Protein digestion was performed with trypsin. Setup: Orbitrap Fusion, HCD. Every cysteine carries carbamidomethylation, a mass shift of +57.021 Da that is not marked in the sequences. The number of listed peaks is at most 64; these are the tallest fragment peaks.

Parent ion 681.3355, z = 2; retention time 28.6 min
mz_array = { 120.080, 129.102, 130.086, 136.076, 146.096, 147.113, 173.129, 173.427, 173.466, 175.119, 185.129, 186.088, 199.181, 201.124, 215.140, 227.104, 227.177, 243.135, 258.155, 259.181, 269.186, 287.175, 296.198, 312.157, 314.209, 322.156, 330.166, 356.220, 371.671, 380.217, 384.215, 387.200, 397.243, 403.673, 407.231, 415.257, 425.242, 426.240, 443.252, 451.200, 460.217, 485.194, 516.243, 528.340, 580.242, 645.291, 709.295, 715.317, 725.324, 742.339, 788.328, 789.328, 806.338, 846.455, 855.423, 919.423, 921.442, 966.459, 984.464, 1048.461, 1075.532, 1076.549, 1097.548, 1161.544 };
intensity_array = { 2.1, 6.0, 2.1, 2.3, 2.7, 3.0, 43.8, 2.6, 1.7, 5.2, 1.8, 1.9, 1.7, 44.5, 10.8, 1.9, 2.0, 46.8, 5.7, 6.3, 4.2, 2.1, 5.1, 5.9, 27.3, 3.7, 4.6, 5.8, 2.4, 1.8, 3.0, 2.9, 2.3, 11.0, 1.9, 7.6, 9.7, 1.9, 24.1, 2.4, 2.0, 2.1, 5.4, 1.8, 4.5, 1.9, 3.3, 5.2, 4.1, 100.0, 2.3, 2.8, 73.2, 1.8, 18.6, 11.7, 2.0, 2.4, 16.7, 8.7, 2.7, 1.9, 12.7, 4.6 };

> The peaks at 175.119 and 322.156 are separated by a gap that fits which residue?
Measured gap 147.037 versus residue mass 147.035: a match to methionine (M) with oxidation.

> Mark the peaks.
[(175.12, "y1 +R"), (322.16, "y2 +M(+15.99)"), (451.20, "y3 +E"), (580.24, "y4 +E"), (806.34, "y6 +PE"), (403.67, "y6^2"), (919.42, "y7 +I"), (460.22, "y7^2"), (1048.46, "y8 +E"), (1161.54, "y9 +L"), (201.12, "b2 +SI"), (314.21, "b3 +L"), (443.25, "b4 +E"), (258.16, "y2-CH4SO"), (387.20, "y3-CH4SO"), (516.24, "y4-CH4SO"), (645.29, "y5-CH4SO"), (742.34, "y6-CH4SO"), (788.33, "y6-H2O"), (371.67, "y6-CH4SO^2"), (855.42, "y7-CH4SO"), (984.46, "y8-CH4SO"), (1097.55, "y9-CH4SO"), (296.20, "b3-H2O"), (425.24, "b4-H2O"), (173.13, "a2"), (415.26, "a4"), (199.18, "internal-IL-CO"), (215.14, "internal-LE-CO"), (227.10, "internal-PE"), (227.18, "internal-IL"), (243.14, "internal-LE"), (356.22, "internal-ILE"), (485.19, "internal-PEEE")]

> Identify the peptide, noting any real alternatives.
{"SILEIPEEEM(+15.99)R": "very high"}

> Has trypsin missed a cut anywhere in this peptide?
No site was missed.

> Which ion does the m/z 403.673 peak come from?
m/z 403.673 is identified as y6^2, representing the last 6 residues (PEEEMR), charge 2+.